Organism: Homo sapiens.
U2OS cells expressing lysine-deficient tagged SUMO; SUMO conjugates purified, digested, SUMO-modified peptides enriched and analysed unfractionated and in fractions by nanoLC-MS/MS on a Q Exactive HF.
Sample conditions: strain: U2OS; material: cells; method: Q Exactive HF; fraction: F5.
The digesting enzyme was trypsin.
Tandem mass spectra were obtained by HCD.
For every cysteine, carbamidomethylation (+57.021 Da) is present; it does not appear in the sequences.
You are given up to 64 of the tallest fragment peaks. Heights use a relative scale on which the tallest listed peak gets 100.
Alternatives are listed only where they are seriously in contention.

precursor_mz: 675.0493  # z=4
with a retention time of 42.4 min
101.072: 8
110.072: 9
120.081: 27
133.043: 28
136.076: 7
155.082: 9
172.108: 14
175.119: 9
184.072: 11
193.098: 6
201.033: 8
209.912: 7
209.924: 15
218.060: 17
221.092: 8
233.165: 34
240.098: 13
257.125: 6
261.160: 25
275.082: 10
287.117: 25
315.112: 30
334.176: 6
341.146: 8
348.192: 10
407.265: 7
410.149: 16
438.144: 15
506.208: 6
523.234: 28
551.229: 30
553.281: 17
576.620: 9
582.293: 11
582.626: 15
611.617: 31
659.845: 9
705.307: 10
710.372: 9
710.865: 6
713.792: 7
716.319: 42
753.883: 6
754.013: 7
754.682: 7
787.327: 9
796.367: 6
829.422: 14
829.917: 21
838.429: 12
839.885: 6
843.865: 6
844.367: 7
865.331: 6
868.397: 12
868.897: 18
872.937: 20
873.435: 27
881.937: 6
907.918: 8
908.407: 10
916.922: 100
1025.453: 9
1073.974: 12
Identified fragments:
m/z 407.27: y3+ +FLK
m/z 796.37: y13++
m/z 839.89: y14++ +S
m/z 868.40: y15++ +G
m/z 916.92: y16++ +P
m/z 611.62: y16+++
m/z 1025.45: y18++ +GC
m/z 1073.97: y19++ +P
m/z 716.32: y19+++
m/z 754.01: y20+++ +L
m/z 218.06: b2+ +GC
m/z 275.08: b3+ +G
m/z 438.14: b4+ +Y
m/z 551.23: b5+ +L
m/z 705.31: b7+ +PG
m/z 865.33: b8+ +C
m/z 907.92: y16-H2O++
m/z 908.41: y16-NH3++
m/z 410.15: a4+
m/z 523.23: a5+
m/z 155.08: internal PG
m/z 193.10: internal GY-CO
m/z 221.09: internal GY
m/z 233.17: internal FL-CO
m/z 261.16: internal FL
m/z 315.11: internal PGC
m/z 334.18: internal GYL
m/z 110.07: H immonium
m/z 120.08: F immonium
m/z 133.04: C(cam) immonium
m/z 136.08: Y immonium
m/z 868.90: y15++ 13C
Putative peptide: GCGYLPGCPGSN[Deamidated]GFHNNDTFHFLK, 0.65 or GCGYLPGCPGSNGFHN[Deamidated]NDTFHFLK, 0.15 or GCGYLPGCPGSNGFHNN[Deamidated]DTFHFLK, 0.10
Protein match: Urokinase plasminogen activator surface receptor (PLAUR, Q03405)
Organism: Homo sapiens
Measured neutral mass: 2696.168 Da